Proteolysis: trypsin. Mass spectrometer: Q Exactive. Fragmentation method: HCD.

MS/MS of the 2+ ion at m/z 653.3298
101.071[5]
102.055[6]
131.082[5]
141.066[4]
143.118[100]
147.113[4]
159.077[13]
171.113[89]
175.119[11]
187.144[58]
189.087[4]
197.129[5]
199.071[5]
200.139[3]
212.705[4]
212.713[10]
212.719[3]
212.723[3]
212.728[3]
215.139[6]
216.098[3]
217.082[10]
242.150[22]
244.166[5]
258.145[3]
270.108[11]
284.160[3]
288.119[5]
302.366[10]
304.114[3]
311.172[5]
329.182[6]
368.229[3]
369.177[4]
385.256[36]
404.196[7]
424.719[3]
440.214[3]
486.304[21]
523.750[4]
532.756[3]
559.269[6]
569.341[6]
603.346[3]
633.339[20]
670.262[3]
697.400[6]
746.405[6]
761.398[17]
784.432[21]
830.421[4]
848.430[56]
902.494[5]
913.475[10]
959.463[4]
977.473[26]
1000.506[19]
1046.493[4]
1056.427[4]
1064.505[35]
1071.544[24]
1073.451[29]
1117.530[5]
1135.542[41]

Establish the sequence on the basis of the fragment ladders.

The precursor at m/z 653.3298, charge 2+, has a neutral mass of 1304.645 Da.

Here is the y series, read from the C-terminus and starting from water plus a proton (19.018):
y1 175.119: +156.101 = R
y3 385.256: +210.137 = a gap (could be L/I + P, in either order)
y4 486.304: +101.048 = T
y5 633.339: +147.035 = M(+15.99)
y6 761.398: +128.059 = Q
y7 848.430: +87.032 = S
y8 977.473: +129.043 = E
y9 1064.505: +87.032 = S
y10 1135.542: +71.037 = A
Delta mass, final y ion to intact peptide (MH+): 170.11 = a gap (could be A + V, or G + L/I, in either order)

b series, read from the N-terminus, starting from a proton (1.007):
b2 171.113: +170.106 = a gap (could be A + V, or G + L/I, in either order)
b3 242.150: +71.037 = A
b4 329.182: +87.032 = S

What the steps support is <170.106>ASESQM(ox)T<210.137>R; they leave the rest open.

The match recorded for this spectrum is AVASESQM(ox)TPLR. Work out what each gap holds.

- AV: calculated 170.106, observed 170.106
- PL: calculated 210.137, observed 210.137
Peptide mass: 1304.639 Da (calculated).

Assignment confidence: almost certain
Interpreted peaks:
| m/z | ion |
|---|---|
| 101.071 | imm. Q |
| 102.055 | imm. E |
| 131.082 | int. AS-CO |
| 141.066 | int. AS-H2O |
| 143.118 | a(2) |
| 159.077 | int. AS |
| 171.113 | b(2) |
| 175.119 | y(1) |
| 189.087 | int. SE-CO |
| 199.071 | int. SE-H2O |
| 216.098 | int. SQ |
| 217.082 | int. SE |
| 242.150 | b(3) |
| 258.145 | int. VAS |
| 270.108 | int. ASE-H2O |
| 288.119 | int. ASE |
| 304.114 | int. SES |
| 311.172 | b(4)-H2O |
| 329.182 | b(4) |
| 368.229 | y(3)-NH3 |
| 385.256 | y(3) |
| 424.719 | y(7) 2+ |
| 440.214 | b(5)-H2O |
| 486.304 | y(4) |
| 523.750 | y(9)-H2O 2+ |
| 532.756 | y(9) 2+ |
| 559.269 | y(10)-H2O 2+ |
| 569.341 | y(5)-CH4SO |
| 633.339 | y(5) |
| 697.400 | y(6)-CH4SO |
| 761.398 | y(6) |
| 784.432 | y(7)-CH4SO |
| 830.421 | y(7)-H2O |
| 848.430 | y(7) |
| 913.475 | y(8)-CH4SO |
| 959.463 | y(8)-H2O |
| 977.473 | y(8) |
| 1000.506 | y(9)-CH4SO |
| 1046.493 | y(9)-H2O |
| 1064.505 | y(9) |
| 1071.544 | y(10)-CH4SO |
| 1117.530 | y(10)-H2O |
| 1135.542 | y(10) |